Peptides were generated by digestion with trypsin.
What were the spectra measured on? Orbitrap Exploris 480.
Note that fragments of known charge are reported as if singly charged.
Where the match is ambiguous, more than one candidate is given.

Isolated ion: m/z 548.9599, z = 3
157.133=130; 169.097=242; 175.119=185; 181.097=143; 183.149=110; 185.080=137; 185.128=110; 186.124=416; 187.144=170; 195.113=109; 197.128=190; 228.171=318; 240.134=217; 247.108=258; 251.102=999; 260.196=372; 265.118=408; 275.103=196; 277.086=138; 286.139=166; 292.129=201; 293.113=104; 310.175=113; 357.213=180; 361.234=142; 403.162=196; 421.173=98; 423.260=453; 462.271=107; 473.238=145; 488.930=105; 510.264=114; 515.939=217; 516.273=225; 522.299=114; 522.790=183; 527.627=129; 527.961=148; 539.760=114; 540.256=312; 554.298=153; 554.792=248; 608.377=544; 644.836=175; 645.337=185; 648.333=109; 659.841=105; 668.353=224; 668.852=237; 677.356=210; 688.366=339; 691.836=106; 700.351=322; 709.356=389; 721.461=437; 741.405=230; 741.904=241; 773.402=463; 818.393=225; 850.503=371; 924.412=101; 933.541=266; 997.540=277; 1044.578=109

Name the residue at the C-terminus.
Residue: lysine (K).

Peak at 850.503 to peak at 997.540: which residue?
The gap amounts to 147.037; the matching residue is methionine (M) with oxidation at residue mass 147.035.

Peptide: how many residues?
Peptide length = 12 residues.

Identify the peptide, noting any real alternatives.
VKEYQM(+15.99)ELK(+57.02)YLK
Estimated probability: 85%
Other possibilities: another sequence or form (prob. 15%)

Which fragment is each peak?
b2 228.171, y2 260.196, b3 357.213, y5^2 361.234, int(EYQ-H2O) 403.162, int(EYQ) 421.173, y3 423.260, int(LK(+57.02)Y) 462.271, y10^3 473.238, y11^3 515.939, y11^3 isotope 516.273, prec-CH4SO^3 527.627, prec-CH4SO^3 isotope 527.961, y8-H2O^2 554.298, y8-NH3^2 554.792, y4 608.377, y9^2 644.836, y9^2 isotope 645.337, b5 648.333, y10-CH4SO^2 677.356, y10-H2O^2 700.351, y10^2 709.356, y5 721.461, y11-CH4SO^2 741.405, y11-CH4SO^2 isotope 741.904, y11^2 773.402, y6 850.503, b7 924.412, y7-CH4SO 933.541, y7 997.540